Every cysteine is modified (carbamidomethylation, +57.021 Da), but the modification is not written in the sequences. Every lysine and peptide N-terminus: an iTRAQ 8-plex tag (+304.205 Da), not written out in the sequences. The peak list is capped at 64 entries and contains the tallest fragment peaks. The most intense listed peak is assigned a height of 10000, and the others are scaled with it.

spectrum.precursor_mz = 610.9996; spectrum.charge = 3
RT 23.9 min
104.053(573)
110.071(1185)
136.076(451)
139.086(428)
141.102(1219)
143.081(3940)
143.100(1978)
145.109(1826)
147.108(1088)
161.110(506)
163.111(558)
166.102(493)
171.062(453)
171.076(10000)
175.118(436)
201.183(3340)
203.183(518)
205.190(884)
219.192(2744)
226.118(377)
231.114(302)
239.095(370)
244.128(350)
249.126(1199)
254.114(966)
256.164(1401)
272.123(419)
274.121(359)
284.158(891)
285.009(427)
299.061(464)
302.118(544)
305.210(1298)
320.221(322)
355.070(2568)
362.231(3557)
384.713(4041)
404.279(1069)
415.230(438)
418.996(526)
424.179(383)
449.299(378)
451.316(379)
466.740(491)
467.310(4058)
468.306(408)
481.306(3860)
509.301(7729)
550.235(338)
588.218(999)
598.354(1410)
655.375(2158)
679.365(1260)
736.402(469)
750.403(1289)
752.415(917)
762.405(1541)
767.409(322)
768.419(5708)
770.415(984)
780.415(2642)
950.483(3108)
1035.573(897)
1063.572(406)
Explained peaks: y(1) (451.316), y(2) (598.354), y(3) (655.375), y(4) (768.419), y(4)(2+) (384.713), b(1) (362.231), b(2) (509.301), b(4) (679.365), b(5) (780.415), b(7) (950.483), b(8) (1063.572), y(4)-H2O (750.403), b(5)-H2O (762.405), a(2) (481.306), a(5) (752.415), a(8) (1035.573), P[Oxidation]GT-H2O internal (254.114), P[Oxidation]GT internal (272.123), P[Oxidation]GL internal (284.158), imm. M (104.053), intact tag (305.210)
Potential peptides: {"GFP[Oxidation]GTP[Oxidation]GLP[Oxidation]GM[Oxidation]K": "likely, 75%", "anything else": "long shot, 25%"}
Precursor neutral mass: 1829.977 Da

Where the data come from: Origin (species): Ctenopharyngodon idella. Grass carp were immunised with a targeted-epitope gene vaccine against Vibrio mimicus and the host proteome was compared with a control using iTRAQ labelling. The samples were the same as those used for RNA sequencing. Proteins were digested with trypsin. Instrument | Q Exactive.